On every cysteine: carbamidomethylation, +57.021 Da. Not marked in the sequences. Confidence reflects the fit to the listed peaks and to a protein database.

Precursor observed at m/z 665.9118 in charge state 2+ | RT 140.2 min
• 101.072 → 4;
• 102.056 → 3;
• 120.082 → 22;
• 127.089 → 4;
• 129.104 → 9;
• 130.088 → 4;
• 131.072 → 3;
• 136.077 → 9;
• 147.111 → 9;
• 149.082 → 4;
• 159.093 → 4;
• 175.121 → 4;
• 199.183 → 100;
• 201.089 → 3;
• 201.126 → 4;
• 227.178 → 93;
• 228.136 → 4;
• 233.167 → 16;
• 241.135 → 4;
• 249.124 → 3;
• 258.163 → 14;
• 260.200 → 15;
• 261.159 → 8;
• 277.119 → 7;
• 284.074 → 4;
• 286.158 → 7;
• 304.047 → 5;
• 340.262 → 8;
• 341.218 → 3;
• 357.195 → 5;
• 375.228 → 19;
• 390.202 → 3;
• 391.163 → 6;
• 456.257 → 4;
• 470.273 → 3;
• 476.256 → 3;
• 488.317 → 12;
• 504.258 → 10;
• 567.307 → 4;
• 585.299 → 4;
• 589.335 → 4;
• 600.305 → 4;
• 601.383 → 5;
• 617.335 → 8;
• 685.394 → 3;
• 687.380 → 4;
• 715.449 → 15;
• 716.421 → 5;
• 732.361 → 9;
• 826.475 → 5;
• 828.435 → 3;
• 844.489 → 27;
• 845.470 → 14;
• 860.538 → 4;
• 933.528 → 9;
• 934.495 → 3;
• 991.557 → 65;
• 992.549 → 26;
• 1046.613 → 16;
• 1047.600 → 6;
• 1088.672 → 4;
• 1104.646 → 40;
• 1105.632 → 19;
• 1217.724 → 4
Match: LLIFENLIDLK, probability 0.99
Molecular formula: C64H107N13O17
Mass error: +13.7 ppm
Share of listed intensity explained: 61%
Bonds covered: 9 of 10
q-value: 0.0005
Residues whose order the peaks leave open: N6-L7
Matched peaks: 147.111 y1; 260.200 y2; 375.228 y3; 488.317 y4; 715.449 y6; 844.489 y7; 991.557 y8; 1104.646 y9; 1217.724 y10; 227.178 b2; 340.262 b3; 129.104 y1-18; 130.088 y1-17; 826.475 b7-17; 199.183 a2; 228.136 int(NL); 391.163 int(FEN); 102.056 Imm-E; 120.082 Imm-F

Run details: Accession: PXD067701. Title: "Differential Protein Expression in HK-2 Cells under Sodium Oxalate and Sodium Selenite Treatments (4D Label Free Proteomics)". Organism(s): Homo sapiens. Sample details: strain: HK-2; material: cells. Protease used: trypsin. The mass spectrometer used was Q Exactive, with HCD as the fragmentation method.